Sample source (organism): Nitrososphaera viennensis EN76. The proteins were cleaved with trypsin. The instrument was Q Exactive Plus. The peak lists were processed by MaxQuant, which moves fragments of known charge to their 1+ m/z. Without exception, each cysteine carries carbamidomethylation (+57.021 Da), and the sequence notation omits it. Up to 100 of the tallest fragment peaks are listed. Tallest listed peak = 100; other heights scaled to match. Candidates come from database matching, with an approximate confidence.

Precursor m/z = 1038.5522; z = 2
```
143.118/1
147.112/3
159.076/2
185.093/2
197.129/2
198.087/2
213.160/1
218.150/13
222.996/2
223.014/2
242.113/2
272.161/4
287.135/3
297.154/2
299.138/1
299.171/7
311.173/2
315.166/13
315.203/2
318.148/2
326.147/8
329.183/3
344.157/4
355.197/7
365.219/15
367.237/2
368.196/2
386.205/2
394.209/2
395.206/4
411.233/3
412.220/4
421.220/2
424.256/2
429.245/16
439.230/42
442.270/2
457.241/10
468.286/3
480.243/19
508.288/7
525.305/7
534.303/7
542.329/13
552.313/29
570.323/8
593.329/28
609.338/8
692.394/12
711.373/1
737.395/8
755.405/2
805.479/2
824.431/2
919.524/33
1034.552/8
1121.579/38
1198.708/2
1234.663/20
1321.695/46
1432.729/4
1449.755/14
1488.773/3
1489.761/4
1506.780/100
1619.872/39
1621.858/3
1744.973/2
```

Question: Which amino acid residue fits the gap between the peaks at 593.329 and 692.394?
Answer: Observed difference: 99.065. Matching residue: valine (V). Residue mass: 99.068.

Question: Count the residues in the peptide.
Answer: The peptide has 22 residues.

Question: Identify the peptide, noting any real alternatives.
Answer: GAGTGLLGQSLSDGGLVLDFAK
Reliability: secure, 99%

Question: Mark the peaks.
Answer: 147.112 y1; 159.076 internal-GT; 213.160 internal-LV; 218.150 y2; 272.161 internal-TGL; 287.135 b4; 299.171 internal-LGQ; 311.173 internal-QSL-H2O; 326.147 b5-H2O; 329.183 internal-QSL; 344.157 b5; 365.219 y3; 386.205 internal-LGQS; 429.245 a6; 439.230 b6-H2O; 457.241 b6; 480.243 y4; 542.329 a7; 552.313 b7-H2O; 570.323 b7; 593.329 y5; 609.338 b8-H2O; 692.394 y6; 737.395 b9-H2O; 755.405 b9; 805.479 y7; 824.431 b10-H2O; 919.524 y9; 1034.552 y10; 1121.579 y11; 1234.663 y12; 1321.695 y13; 1432.729 y14-NH3; 1449.755 y14; 1488.773 y15-H2O; 1489.761 y15-NH3; 1506.780 y15; 1619.872 y16

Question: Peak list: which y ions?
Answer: y1, y2, y3, y4, y5, y6, y7, y9, y10, y11, y12, y13, y14, y15 and y16.